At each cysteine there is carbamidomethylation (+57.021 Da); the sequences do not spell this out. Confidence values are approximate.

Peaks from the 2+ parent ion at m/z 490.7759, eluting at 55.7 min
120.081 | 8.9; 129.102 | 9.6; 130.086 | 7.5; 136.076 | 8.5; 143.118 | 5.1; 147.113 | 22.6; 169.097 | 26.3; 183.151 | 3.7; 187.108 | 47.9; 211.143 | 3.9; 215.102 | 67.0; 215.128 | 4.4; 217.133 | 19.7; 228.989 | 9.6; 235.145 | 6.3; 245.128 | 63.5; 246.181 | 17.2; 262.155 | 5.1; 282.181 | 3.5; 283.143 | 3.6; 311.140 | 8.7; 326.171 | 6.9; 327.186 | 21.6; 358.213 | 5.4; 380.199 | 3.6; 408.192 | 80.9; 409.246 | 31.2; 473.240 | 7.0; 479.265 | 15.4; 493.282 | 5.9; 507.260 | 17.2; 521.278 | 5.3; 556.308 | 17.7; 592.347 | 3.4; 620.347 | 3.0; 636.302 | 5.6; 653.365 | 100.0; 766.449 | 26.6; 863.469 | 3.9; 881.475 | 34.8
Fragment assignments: 147.113 = y(1) | 246.181 = y(2) | 409.246 = y(3) | 556.308 = y(4) | 653.365 = y(5) | 327.186 = y(5)(2+) | 766.449 = y(6) | 881.475 = y(7) | 215.102 = b(2) | 129.102 = y(1)-H2O | 130.086 = y(1)-NH3 | 863.469 = y(7)-H2O | 187.108 = a(2) | 183.151 = int. LP-CO | 211.143 = int. LP | 217.133 = int. PF-CO | 245.128 = int. PF | 283.143 = int. FY-CO | 311.140 = int. FY | 326.171 = int. DLP | 358.213 = int. LPF | 408.192 = int. PFY | 473.240 = int. DLPF | 507.260 = int. PFYV | 521.278 = int. LPFY | 120.081 = Imm-F | 136.076 = Imm-Y
Suggested sequence: VDLPFYVK
Assignment confidence: very high
Other candidates: -
PTMs: none
Chemical formula: C49H73N9O12
Calculated monoisotopic mass: 979.5379 Da
Precursor mass error: -0.6 ppm
Explained intensity: 87%
Backbone bonds with an ion: 7 of 7
Order not fixed by the main ion series: none

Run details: Sample conditions: organism: Metallosphaera javensis; material: whole cells; treatment: none (host monoculture). Digestion enzyme: trypsin. MS2 spectra: HCD, acquired on Orbitrap Exploris 480.